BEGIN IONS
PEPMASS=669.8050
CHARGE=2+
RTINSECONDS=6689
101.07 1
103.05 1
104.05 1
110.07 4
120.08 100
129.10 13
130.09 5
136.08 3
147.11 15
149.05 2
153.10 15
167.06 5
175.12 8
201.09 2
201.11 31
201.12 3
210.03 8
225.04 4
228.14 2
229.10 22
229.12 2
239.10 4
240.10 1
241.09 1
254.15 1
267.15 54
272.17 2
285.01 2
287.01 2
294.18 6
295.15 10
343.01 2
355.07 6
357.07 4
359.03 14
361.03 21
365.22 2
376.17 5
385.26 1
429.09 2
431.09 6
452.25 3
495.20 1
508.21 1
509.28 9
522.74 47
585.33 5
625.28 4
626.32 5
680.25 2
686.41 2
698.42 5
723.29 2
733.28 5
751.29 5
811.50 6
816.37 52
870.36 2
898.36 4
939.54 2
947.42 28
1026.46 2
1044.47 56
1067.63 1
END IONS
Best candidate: FFPMFC[Carbamidomethyl]GSAFK
Est. probability: 0.99
Modified residues: carbamidomethylation on C6; Molecular formula: C65H87N13O14S2; Monoisotopic mass: 1337.5937 Da; Matched intensity: 72%; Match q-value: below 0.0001; Measured neutral mass: 1337.595 Da; Order taken from the database: F5-C6
Identified fragments: 104.05 imm. M, 120.08 imm. F, 129.10 y1-H2O, 130.09 y1-NH3, 147.11 y1, 201.11 internal-PM-CO, 229.10 internal-PM, 267.15 a2, 294.18 y2, 295.15 b2, 365.22 y3, 376.17 internal-FPM, 452.25 y4, 509.28 y5, 522.74 y9^2+, 680.25 internal-PMFC[Carbamidomethyl]GS, 816.37 y7, 947.42 y8, 1026.46 y9-H2O, 1044.47 y9

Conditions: The sample was digested using trypsin. Run on Q Exactive.